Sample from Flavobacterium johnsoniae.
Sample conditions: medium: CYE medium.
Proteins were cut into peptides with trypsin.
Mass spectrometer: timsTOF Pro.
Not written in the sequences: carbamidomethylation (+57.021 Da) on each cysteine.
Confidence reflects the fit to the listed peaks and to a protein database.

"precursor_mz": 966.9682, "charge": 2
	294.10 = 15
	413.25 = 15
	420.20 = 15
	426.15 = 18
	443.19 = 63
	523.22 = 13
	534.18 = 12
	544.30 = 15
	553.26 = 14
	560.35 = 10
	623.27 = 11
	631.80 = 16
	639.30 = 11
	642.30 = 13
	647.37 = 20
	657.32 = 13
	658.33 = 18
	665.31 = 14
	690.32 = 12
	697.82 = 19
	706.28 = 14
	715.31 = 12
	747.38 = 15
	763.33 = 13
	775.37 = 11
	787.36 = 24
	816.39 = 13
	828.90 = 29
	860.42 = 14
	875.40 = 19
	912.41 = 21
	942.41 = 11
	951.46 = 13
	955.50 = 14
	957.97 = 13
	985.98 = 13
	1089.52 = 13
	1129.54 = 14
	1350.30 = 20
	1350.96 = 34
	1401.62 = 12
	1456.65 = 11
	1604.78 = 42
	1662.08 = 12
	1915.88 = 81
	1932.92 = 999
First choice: DVNNITFSDLSGHLNMR (0.90)
Mods: none
Monoisotopic mass: 1931.9160 Da
Precursor error: +3.0 ppm
Share of listed intensity explained: 66%
Bond coverage: 5 of 16
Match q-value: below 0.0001
Residues whose order the peaks leave open: D1-N3, I5-T6, S8-L14, N15-R17
Labelled peaks: 420.20 (y(3)) | 1129.54 (y(10)) | 1604.78 (y(14)) | 443.19 (b(4)) | 657.32 (b(6)) | 639.30 (b(6)-H2O) | 787.36 (b(7)-NH3) | 957.97 (parent-H2O^2) | 1932.92 (parent)